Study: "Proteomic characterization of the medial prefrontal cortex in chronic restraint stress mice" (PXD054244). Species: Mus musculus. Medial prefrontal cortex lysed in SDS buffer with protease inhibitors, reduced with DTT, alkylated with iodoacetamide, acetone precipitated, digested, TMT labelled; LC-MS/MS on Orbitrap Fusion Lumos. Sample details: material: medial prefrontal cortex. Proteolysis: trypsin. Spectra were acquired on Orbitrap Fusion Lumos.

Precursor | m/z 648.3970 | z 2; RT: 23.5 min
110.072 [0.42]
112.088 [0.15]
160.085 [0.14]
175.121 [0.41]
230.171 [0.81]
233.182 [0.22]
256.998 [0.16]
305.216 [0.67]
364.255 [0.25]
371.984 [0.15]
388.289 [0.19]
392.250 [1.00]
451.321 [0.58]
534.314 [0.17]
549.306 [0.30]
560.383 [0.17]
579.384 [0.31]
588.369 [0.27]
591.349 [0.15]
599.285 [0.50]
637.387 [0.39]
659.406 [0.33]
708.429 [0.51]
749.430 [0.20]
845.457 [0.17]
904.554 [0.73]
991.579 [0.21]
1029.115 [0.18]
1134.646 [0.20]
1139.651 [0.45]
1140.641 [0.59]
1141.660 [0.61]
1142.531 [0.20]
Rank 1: [TMTpro]-SPVAGEK[TMTpro] (80%)
Observed mass: 1294.779 Da
Fragment annotation: 451.321 [y1] | 637.387 [y3] | 708.429 [y4] | 904.554 [y6] | 392.250 [b1] | 588.369 [b3] | 659.406 [b4] | 845.457 [b6] | 364.255 [a1] | 560.383 [a3] | 305.216 [whole tag]